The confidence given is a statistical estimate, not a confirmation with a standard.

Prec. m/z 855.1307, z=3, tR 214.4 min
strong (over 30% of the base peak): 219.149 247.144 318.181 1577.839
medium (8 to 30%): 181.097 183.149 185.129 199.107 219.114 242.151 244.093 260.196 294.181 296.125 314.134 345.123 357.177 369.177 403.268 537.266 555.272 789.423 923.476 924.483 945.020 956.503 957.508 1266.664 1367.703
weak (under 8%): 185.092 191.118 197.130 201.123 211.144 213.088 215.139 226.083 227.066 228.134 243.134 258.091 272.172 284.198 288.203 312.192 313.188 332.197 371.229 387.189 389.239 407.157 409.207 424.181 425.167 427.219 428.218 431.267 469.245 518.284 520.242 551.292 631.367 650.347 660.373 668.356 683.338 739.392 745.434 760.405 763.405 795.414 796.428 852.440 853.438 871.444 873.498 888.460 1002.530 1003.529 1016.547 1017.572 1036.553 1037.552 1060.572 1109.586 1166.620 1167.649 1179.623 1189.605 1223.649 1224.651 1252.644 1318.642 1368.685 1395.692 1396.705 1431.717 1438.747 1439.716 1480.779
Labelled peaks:
- 181.10: int. PT-H2O
- 183.15: int. LP-CO
- 185.09: int. DP-CO
- 185.13: int. AI
- 191.12: int. FA-CO
- 197.13: int. TL-H2O
- 199.11: int. PT
- 211.14: int. LP
- 213.09: int. DP
- 215.14: int. TL
- 219.11: int. FA
- 219.15: a2
- 242.15: int. IQ
- 243.13: int. EL
- 244.09: int. QD
- 247.14: b2
- 260.20: y2
- 294.18: int. PTL-H2O
- 296.13: int. DPT-H2O
- 312.19: int. PTL
- 313.19: int. AIQ
- 314.13: int. DPT
- 318.18: b3
- 332.20: int. FAI
- 357.18: int. IQD
- 371.23: y3-H2O
- 389.24: y3
- 403.27: a4
- 427.22: int. DPTL
- 431.27: b4
- 518.28: y4
- 631.37: y5
- 760.41: y6
- 789.42: y13(2+)
- 871.44: y7-NH3
- 888.46: y7
- 945.02: y16(2+)
- 957.51: b17-H2O(2+)
- 1002.53: y17(2+)
- 1016.55: y8
- 1179.62: y9
- 1223.65: y21-NH3(2+)
- 1266.66: y10
- 1367.70: y11
- 1480.78: y12
- 1577.84: y13
Proposed peptide: VFAIQDPTLPLTSYKQELEELK selected as M+1 - fairly high
Modified residues: none
Theoretical neutral mass: 2561.3629 Da
Explained intensity: 69%
Backbone bonds with an ion: 17 of 21
Protein: Phosphoinositide 3-kinase regulatory subunit 4 (PIK3R4, Q99570)
Species: Homo sapiens
Order taken from the database: V1-F2, P7-L9, L21-K22

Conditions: The sample was taken from Homo sapiens. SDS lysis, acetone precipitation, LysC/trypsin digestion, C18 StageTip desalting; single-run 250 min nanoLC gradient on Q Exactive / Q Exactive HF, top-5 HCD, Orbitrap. Experimental condition: material: cell line; strain: JHOS2. Protease: trypsin. Tandem mass spectra were obtained by HCD.